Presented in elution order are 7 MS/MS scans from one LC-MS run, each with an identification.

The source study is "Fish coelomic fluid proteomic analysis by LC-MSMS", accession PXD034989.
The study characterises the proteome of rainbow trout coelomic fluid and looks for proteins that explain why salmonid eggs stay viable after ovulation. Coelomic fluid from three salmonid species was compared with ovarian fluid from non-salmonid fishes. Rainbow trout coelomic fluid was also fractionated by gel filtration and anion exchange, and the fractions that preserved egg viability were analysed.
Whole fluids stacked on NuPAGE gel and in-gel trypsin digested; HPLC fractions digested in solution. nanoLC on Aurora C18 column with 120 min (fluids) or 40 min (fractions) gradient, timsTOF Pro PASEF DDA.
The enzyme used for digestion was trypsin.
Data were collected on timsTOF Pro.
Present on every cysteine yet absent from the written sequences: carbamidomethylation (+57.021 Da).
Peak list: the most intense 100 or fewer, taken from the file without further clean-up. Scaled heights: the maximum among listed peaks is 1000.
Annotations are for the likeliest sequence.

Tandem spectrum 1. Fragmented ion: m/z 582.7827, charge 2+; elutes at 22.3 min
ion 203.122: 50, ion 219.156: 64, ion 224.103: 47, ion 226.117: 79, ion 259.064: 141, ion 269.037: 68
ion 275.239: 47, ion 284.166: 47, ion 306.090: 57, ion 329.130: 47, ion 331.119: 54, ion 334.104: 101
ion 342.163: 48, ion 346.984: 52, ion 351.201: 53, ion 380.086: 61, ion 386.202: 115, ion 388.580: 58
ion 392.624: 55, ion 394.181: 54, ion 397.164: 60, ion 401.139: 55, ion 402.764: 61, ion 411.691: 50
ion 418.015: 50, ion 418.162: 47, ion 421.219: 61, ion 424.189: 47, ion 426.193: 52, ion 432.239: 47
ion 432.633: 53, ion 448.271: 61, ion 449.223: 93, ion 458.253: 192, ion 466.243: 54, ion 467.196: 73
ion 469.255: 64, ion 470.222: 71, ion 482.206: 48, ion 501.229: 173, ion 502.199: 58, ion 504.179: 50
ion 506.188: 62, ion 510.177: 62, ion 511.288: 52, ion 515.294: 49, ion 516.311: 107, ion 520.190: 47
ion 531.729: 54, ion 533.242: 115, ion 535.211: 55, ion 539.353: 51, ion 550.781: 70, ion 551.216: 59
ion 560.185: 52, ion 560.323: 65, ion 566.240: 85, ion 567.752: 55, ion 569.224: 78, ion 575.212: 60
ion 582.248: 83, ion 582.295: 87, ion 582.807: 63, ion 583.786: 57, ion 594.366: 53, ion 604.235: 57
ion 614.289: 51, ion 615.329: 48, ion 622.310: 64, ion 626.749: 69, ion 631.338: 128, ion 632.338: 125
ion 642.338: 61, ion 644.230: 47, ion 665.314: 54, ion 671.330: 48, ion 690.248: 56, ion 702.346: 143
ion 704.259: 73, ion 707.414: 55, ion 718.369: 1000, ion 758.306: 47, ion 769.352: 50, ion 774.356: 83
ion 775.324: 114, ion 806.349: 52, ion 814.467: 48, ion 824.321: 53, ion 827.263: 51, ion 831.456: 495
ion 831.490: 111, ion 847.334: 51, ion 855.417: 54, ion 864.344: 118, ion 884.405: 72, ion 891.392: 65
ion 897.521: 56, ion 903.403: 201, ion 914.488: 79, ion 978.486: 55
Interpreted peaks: 516.311 is y5, 631.338 is y6, 718.369 is y7, 831.456 is y8, 978.486 is y9, 334.104 is b3, 386.202 is y4-NH3, 914.488 is y9-CH4SO, 470.222 is b5-CH4SO, 550.781 is p-CH4SO++
Sequence: GEM(ox)ISDLQGAK
Match probability: 98%
Other contenders: none
Elemental formula: C47H81N13O19S

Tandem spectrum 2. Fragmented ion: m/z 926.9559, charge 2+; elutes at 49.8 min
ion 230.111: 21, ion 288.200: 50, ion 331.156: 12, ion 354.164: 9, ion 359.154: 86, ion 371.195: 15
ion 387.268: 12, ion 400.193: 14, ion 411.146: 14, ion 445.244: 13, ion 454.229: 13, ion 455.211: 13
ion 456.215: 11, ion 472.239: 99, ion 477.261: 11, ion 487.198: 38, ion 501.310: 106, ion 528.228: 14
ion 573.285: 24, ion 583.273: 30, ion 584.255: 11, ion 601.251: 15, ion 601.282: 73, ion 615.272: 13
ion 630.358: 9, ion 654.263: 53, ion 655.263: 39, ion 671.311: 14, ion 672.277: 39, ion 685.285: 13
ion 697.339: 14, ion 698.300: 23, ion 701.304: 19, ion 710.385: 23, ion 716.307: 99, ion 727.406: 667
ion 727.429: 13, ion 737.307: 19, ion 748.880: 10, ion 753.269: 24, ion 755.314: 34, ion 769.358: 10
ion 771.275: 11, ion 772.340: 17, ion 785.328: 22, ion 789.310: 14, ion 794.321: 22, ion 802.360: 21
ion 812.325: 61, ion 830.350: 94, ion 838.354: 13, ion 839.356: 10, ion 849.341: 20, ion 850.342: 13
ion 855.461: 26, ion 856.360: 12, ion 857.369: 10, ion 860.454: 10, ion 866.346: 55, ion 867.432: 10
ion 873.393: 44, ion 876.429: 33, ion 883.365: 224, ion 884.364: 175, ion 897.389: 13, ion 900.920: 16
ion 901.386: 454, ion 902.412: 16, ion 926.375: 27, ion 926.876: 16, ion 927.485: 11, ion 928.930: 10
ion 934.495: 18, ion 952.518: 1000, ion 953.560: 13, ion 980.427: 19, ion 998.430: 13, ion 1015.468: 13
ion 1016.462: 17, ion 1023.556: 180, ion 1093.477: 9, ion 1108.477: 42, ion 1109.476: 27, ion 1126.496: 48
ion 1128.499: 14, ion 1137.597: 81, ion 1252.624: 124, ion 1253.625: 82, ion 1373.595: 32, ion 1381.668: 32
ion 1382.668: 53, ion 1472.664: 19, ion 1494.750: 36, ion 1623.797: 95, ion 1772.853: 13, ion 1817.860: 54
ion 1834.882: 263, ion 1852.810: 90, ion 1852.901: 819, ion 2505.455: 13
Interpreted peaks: 288.200 is y2, 387.268 is y3, 501.310 is y4, 630.358 is y5, 727.406 is y6, 855.461 is y7, 952.518 is y8, 1023.556 is y9, 1137.597 is y10, 1252.624 is y11, 1381.668 is y12, 1494.750 is y13, 1623.797 is y14, 876.429 is y15++, 230.111 is b2, 359.154 is b3, 472.239 is b4, 601.282 is b5, 716.307 is b6, 830.350 is b7, 901.386 is b8, 998.430 is b9, 1126.496 is b10, 710.385 is y6-NH3, 867.432 is y15-H2O++, 454.229 is b4-H2O, 455.211 is b4-NH3, 583.273 is b5-H2O, 584.255 is b5-NH3, 698.300 is b6-H2O, 980.427 is b9-H2O, 1108.477 is b10-H2O, 331.156 is a3, 573.285 is a5, 802.360 is a7, 873.393 is a8, 1852.901 is p, 1109.476 is b10-H2O iso1, 1253.625 is y11 iso1, 1382.668 is y12 iso1
Sequence: TQELEDNAPQPENVLR
Match probability: 99%
Other contenders: none
Elemental formula: C77H125N23O30

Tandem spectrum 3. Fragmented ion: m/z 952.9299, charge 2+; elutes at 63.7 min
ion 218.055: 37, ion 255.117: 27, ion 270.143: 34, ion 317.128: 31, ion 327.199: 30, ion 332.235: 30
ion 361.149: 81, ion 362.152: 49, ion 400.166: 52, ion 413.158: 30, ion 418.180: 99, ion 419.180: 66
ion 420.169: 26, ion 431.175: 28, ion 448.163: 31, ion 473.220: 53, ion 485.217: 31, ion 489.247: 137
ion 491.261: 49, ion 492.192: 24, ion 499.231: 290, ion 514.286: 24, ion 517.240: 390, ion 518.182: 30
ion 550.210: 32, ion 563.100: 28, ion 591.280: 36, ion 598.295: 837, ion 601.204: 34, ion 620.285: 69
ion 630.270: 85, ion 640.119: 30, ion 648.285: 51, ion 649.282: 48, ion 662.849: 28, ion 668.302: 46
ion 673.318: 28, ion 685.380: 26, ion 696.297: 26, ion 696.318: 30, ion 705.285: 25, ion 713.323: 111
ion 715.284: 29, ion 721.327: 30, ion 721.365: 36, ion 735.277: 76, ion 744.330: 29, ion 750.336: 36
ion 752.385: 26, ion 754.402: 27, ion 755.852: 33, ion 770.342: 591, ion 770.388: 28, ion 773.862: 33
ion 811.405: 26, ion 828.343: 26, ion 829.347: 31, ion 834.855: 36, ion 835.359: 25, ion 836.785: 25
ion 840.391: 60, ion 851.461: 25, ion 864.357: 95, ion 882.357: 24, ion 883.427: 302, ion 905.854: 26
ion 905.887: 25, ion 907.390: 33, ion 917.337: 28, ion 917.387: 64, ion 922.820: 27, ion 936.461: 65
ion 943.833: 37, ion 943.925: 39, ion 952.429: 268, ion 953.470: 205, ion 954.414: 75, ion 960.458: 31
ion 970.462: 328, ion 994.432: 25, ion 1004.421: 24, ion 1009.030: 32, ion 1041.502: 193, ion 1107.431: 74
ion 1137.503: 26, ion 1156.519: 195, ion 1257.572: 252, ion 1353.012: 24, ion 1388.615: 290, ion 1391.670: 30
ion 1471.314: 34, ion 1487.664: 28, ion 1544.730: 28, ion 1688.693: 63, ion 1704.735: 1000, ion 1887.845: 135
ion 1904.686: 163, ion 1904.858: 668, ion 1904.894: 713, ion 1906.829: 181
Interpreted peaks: 598.295 is y4, 713.323 is y5, 770.342 is y6, 883.427 is y7, 970.462 is y8, 1041.502 is y9, 1156.519 is y10, 1257.572 is y11, 1388.615 is y12, 1487.664 is y13, 744.330 is y13++, 1544.730 is y14, 1704.735 is y15, 361.149 is b3, 418.180 is b4, 517.240 is b5, 648.285 is b6, 864.357 is b8, 696.297 is y5-NH3, 620.285 is y11-H2O++, 400.166 is b4-H2O, 499.231 is b5-H2O, 630.270 is b6-H2O, 917.387 is b9-H2O, 1004.421 is b10-H2O, 489.247 is a5, 943.925 is p-H2O++, 1904.858 is p, 317.128 is int VCG
Sequence: TVCGVMTDASLGDPYYR
Match probability: 99%
Other contenders: none
Elemental formula: C81H125N21O28S2

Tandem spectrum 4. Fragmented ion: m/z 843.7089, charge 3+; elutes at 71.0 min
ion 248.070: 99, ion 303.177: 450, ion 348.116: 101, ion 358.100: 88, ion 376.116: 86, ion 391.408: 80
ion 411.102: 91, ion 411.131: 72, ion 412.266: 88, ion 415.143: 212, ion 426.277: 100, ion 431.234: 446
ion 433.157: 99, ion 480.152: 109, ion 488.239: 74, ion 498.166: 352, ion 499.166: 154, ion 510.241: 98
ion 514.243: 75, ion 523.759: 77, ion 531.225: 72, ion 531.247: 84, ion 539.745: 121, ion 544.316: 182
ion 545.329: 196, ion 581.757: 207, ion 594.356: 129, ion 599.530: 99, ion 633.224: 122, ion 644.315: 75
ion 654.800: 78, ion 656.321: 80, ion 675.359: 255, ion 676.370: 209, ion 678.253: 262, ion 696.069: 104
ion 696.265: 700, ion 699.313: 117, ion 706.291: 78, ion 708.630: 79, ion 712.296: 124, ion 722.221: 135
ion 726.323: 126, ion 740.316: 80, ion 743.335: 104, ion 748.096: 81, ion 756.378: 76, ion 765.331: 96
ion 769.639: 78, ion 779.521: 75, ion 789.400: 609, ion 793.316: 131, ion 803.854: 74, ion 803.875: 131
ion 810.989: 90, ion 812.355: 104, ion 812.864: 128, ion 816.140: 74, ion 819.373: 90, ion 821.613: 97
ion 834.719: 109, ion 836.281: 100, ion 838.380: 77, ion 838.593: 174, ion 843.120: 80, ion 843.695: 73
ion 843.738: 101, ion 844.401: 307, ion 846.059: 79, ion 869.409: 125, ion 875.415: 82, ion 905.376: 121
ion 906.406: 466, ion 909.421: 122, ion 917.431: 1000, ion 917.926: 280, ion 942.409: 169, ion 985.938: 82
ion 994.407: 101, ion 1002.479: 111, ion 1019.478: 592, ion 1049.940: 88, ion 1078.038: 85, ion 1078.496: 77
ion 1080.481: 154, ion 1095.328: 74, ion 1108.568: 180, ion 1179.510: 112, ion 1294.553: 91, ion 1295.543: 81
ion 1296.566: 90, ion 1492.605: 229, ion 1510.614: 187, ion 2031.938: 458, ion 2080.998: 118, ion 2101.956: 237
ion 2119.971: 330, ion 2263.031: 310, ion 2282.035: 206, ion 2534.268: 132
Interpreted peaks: 303.177 is y3, 431.234 is y4, 544.316 is y5, 675.359 is y6, 789.400 is y7, 539.745 is y9++, 1179.510 is y10, 1294.553 is y11, 712.296 is y12++, 1510.614 is y13, 812.355 is y14++, 917.431 is y16++, 2031.938 is y18, 2282.035 is y20, 248.070 is b2, 411.131 is b3, 498.166 is b4, 696.265 is b6, 793.316 is b7, 906.406 is b8, 1019.478 is b9, 531.225 is y9-NH3++, 581.757 is y10-NH3++, 1492.605 is y13-H2O, 803.854 is y14-NH3++, 2101.956 is y19-NH3, 480.152 is b4-H2O, 678.253 is b6-H2O, 433.157 is int SEDT, 499.166 is b4 iso1, 812.864 is y14++ iso1, 917.926 is y16++ iso1
Sequence: SCYSPTPLLSEDTCENMLQGAR
Match probability: 99%
Other contenders: none
Elemental formula: C103H165N29O39S3

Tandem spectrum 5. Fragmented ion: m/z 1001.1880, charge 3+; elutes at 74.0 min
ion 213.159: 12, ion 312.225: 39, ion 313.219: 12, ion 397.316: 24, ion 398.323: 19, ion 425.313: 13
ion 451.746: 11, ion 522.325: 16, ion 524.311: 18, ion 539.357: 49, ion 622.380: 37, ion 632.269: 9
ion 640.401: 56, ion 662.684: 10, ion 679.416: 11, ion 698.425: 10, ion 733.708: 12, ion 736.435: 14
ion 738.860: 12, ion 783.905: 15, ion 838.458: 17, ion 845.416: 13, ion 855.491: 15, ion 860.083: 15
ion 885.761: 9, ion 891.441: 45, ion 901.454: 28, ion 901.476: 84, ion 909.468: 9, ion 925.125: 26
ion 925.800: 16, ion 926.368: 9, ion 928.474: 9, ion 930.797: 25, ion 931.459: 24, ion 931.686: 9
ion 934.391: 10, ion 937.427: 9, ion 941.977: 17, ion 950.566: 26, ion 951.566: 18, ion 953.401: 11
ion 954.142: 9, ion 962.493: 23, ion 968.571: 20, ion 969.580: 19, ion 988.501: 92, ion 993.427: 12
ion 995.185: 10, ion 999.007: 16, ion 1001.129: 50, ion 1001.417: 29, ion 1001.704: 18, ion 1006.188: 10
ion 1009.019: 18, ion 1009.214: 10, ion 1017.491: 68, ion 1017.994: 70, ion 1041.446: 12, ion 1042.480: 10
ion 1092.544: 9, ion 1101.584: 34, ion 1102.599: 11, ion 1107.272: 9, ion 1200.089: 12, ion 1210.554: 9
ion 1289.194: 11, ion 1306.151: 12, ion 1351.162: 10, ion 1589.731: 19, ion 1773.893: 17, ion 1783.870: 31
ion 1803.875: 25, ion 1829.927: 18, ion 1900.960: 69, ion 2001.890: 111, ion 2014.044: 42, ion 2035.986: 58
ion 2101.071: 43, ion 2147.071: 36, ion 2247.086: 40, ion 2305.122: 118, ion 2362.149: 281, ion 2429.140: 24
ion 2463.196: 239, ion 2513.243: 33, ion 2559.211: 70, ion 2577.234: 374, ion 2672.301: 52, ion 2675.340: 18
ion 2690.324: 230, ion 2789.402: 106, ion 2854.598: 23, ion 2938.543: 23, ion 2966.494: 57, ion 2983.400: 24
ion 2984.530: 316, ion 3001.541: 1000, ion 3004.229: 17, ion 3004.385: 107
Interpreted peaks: 901.476 is y8, 988.501 is y9, 1101.584 is y10, 1829.927 is y16, 1017.491 is y18++, 2147.071 is y19, 2305.122 is y21, 2362.149 is y22, 2463.196 is y23, 2577.234 is y24, 2690.324 is y25, 2789.402 is y26, 213.159 is b2, 312.225 is b3, 425.313 is b4, 539.357 is b5, 640.401 is b6, 855.491 is b9, 968.571 is b10, 901.454 is b17++, 1900.960 is b18, 2014.044 is b19, 2101.071 is b20, 2513.243 is y24-CH4SO, 2559.211 is y24-H2O, 2672.301 is y25-H2O, 522.325 is b5-NH3, 679.416 is b7-H2O, 736.435 is b8-H2O, 838.458 is b9-NH3, 950.566 is b10-H2O, 1783.870 is b17-H2O, 941.977 is b18-H2O++, 999.007 is b19-NH3++, 397.316 is a4, 995.185 is p-H2O+++, 3001.541 is p, 951.566 is b10-H2O iso1, 969.580 is b10 iso1, 1017.994 is y18++ iso1
Sequence: VLVINTGGTIGM(ox)TYHNNVLSPEPNAFVK
Match probability: 90%
Other contenders: none
Elemental formula: C134H213N35O41S

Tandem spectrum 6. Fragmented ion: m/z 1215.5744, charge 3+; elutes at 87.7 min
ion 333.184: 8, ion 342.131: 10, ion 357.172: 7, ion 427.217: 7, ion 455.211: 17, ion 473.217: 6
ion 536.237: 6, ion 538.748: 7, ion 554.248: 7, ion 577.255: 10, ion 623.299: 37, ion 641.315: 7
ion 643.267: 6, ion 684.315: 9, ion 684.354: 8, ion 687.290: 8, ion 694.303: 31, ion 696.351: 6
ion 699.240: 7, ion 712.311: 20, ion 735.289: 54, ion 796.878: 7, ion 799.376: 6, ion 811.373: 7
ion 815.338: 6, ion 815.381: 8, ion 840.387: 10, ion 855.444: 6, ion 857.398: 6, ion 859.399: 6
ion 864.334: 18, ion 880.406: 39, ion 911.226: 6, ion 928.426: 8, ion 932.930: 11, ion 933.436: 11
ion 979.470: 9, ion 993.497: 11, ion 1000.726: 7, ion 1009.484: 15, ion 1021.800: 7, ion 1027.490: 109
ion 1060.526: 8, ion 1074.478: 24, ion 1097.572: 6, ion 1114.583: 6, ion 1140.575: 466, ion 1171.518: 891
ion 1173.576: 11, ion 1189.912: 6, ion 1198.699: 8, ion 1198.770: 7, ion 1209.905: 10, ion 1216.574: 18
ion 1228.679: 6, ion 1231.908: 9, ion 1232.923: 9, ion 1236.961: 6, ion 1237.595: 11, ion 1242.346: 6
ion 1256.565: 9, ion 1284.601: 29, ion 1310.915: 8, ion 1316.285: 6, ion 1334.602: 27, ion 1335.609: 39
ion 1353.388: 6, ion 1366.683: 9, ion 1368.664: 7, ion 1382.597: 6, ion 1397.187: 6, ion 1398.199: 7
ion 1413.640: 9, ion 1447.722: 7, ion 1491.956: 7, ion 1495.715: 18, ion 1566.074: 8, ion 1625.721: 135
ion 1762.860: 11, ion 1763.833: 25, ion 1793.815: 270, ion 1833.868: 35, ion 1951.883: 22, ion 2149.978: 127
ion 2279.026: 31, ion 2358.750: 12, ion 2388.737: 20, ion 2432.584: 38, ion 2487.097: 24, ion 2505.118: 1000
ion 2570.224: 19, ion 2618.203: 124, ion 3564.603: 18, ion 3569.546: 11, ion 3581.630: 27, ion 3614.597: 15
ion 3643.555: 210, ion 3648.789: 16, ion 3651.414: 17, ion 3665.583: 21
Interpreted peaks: 333.184 is y3, 735.289 is y7, 864.334 is y8, 1171.518 is y11, 1284.601 is y12, 1413.640 is y13, 1625.721 is y15, 1793.815 is y17, 932.930 is y18++, 1951.883 is y19, 2149.978 is y21, 2279.026 is y22, 2505.118 is y24, 2618.203 is y25, 684.354 is b7, 799.376 is b8, 928.426 is b9, 1027.490 is b10, 1140.575 is b11, 1495.715 is b14, 577.255 is y11-H2O++, 2487.097 is y24-H2O, 1009.484 is b10-H2O, 1833.868 is b18-H2O, 342.131 is int PDE, 455.211 is int PDEI, 554.248 is int PEEPT, 623.299 is int PAPDEI, 933.436 is y18++ iso1
Sequence: LGLGIDDDEVIPEEPTSAPAPDEIPPLEGDDDASR
Match probability: 90%
Other contenders: none
Elemental formula: C155H242N38O63

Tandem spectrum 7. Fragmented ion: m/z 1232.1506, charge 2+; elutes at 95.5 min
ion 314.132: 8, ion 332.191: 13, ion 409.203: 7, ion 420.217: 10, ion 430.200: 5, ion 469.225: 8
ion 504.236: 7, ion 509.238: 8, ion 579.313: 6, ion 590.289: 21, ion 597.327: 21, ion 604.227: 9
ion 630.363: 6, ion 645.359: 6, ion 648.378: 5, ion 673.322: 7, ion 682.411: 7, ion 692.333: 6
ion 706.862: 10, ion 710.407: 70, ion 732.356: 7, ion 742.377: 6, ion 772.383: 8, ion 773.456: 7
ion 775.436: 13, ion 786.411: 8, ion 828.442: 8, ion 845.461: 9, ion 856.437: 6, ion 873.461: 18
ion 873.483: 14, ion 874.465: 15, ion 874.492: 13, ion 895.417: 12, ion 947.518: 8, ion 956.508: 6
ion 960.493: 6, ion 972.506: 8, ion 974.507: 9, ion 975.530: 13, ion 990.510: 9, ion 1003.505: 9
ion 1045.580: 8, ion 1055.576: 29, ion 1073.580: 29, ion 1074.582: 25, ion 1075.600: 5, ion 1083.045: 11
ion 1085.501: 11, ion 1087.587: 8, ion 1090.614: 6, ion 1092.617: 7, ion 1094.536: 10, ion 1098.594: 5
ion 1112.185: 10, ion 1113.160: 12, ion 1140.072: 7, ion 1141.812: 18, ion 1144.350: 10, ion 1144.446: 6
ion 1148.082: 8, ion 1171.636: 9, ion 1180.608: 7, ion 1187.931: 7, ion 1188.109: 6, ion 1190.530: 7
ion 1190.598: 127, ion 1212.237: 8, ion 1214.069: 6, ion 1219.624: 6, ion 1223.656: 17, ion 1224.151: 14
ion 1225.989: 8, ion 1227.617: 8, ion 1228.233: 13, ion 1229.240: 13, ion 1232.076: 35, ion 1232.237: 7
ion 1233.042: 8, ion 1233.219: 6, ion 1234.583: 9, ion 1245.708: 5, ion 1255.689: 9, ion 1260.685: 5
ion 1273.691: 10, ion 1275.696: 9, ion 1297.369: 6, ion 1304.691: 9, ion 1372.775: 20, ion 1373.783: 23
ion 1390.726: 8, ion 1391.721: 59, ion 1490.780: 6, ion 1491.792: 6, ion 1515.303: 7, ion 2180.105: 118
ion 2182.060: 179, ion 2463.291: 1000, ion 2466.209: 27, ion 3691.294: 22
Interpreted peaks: 332.191 is y3, 504.236 is y5, 732.356 is y7, 895.417 is y8, 1190.598 is y11, 1390.726 is y13, 2180.105 is y20, 597.327 is b6, 710.407 is b7, 873.461 is b8, 974.507 is b9, 1073.580 is b10, 1273.691 is b12, 1372.775 is b13, 430.200 is y4-NH3, 975.530 is y18-H2O++, 579.313 is b6-H2O, 956.508 is b9-H2O, 1055.576 is b10-H2O, 1255.689 is b12-H2O, 682.411 is a7, 1245.708 is a12, 1223.656 is p-NH3++, 2463.291 is p, 314.132 is int PDT, 874.465 is b8 iso1, 1074.582 is b10 iso1, 1224.151 is p-NH3++ iso1, 1373.783 is b13 iso1
Sequence: GLLPDTLYTVSLVPVYEVGDGQK
Match probability: 90%
Other contenders: none
Elemental formula: C113H179N25O36